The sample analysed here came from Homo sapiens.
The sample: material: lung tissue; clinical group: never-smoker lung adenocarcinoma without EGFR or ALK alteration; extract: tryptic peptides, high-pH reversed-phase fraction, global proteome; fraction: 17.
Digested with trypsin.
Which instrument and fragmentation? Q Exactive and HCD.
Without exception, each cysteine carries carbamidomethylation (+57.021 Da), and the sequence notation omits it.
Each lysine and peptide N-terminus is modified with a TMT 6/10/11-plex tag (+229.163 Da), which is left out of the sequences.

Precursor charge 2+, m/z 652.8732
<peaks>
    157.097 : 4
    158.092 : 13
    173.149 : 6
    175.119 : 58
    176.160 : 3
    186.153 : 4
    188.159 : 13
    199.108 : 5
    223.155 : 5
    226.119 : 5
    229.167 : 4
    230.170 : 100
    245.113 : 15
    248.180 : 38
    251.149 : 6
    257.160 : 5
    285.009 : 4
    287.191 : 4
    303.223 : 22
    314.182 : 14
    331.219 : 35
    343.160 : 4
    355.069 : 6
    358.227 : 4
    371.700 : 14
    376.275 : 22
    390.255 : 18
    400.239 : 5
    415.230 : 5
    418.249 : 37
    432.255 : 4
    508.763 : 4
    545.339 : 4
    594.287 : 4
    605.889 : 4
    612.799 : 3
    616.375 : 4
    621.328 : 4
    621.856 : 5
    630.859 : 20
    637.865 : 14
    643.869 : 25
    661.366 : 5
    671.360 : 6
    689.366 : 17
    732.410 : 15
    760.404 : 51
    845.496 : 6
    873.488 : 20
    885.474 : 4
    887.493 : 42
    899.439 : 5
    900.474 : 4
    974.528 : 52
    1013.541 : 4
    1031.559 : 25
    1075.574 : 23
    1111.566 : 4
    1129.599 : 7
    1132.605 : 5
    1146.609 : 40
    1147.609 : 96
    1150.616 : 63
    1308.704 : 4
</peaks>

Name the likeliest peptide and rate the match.
TSPSSALTGVR
Match confidence: almost certain, 99%

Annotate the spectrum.
int GV	157.10
y(1)-NH3	158.09
y(1)	175.12
intact tag	230.17
y(2)-NH3	257.16
a(1)	303.22
y(3)-NH3	314.18
b(1)	331.22
int PSSA	343.16
a(2)	390.26
b(2)-H2O	400.24
y(4)-NH3	415.23
b(2)	418.25
y(4)	432.26
y(5)	545.34
y(6)	616.38
p-H2O++	643.87
a(5)	661.37
b(5)-H2O	671.36
b(5)	689.37
a(6)	732.41
b(6)	760.40
a(7)	845.50
b(7)	873.49
y(9)	887.49
b(8)	974.53
b(9)-H2O	1013.54
b(9)	1031.56

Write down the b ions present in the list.
b1, b2, b5, b6, b7, b8 and b9.